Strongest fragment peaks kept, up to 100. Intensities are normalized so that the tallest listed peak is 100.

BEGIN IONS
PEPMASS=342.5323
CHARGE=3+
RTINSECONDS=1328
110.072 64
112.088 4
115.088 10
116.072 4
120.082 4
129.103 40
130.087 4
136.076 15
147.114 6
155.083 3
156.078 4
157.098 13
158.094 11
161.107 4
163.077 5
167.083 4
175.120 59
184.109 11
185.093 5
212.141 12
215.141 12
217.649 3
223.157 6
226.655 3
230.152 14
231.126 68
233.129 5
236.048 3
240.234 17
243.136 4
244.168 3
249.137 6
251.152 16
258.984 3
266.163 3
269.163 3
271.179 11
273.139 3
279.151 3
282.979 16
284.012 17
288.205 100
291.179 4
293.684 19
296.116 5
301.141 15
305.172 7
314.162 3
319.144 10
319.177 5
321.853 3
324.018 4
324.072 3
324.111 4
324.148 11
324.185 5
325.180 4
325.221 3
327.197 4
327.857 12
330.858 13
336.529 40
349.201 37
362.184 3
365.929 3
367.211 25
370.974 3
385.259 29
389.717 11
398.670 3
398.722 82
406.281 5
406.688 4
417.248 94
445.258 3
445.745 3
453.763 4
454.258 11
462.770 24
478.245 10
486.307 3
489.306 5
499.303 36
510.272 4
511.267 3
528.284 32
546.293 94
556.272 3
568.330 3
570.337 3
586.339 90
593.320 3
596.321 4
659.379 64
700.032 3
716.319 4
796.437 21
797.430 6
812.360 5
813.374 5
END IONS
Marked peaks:
y1: 175.120
y2: 288.205
y3: 417.248
y4: 546.293
y5: 659.379
y6: 796.437
y6++: 398.722
y7++: 462.770
b2: 230.152
b3: 367.211
b3++: 184.109
b5++: 305.172
y1-NH3: 158.094
y2-NH3: 271.179
y4-H2O: 528.284
y6-H2O++: 389.717
y7-H2O++: 453.763
y7-NH3++: 454.258
b2-H2O: 212.141
b3-H2O: 349.201
precursor-H2O+++: 336.529
int. LE-CO: 215.141
int. HL-CO: 223.157
int. LE: 243.136
int. HL: 251.152
int. KH: 266.163
immonium H: 110.072
immonium R-NH3: 112.088
Best match: TKHLEELR
P(correct): 0.99
Not ruled out: none close
Intensity explained: 57%
Cleavages seen: 7 of 7
Species: Homo sapiens

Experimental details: Origin (species): Homo sapiens. The digesting enzyme was trypsin. Fragmentation mode: HCD.